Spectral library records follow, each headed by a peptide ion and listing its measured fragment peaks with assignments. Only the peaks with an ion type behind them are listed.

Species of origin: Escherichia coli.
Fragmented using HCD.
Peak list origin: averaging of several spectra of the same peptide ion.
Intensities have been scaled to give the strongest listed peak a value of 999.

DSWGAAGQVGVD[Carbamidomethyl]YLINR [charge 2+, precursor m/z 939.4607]
136.0764 402 imm Y
159.0919 903 imm W
175.1190 594 y1
289.1617 281 y2
428.1576 233 b4-H2O
446.1664 183 b4
515.3317 213 y4
570.2296 193 b6-H2O
850.4393 288 y6
1006.5313 999 y8
1105.6016 553 y9
1106.5900 297 y9 isotope
1290.6760 781 y11
1361.7017 338 y12
1432.7357 176 y13
Chance of being right: 0.99

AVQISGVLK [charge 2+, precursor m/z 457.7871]
101.0713 281 imm Q
129.1022 368 y1-H2O
130.0864 187 y1-NH3
143.1179 999 a2
147.1128 271 y1
171.1128 404 b2
244.1306 71 int(SGV)
260.1963 182 y2
299.1738 155 b3
363.7285 315 y7-H2O^2+
416.2884 104 y4
503.3180 408 y5
616.4010 414 y6
726.4509 91 y7-H2O
727.4354 297 y7-NH3
744.4612 426 y7
Chance of being right: 0.99

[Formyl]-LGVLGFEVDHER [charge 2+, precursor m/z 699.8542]
102.0554 48 imm E
110.0716 120 imm H
120.0810 419 imm F
171.1124 54 a2
175.1188 212 y1
185.1648 48 int(VL-CO)
199.1075 63 b2
213.1600 49 int(VL)
270.1813 511 a3
304.1603 48 y2
411.2603 208 b4
441.2202 226 y3
466.2169 112 y7^2+
468.2796 200 b5
494.7279 138 y8^2+
551.2708 230 y9^2+
556.2509 138 y4
655.3138 195 y5
784.3557 213 y6
931.4195 234 y7
988.4472 999 y8
1101.5334 500 y9
Chance of being right: 0.99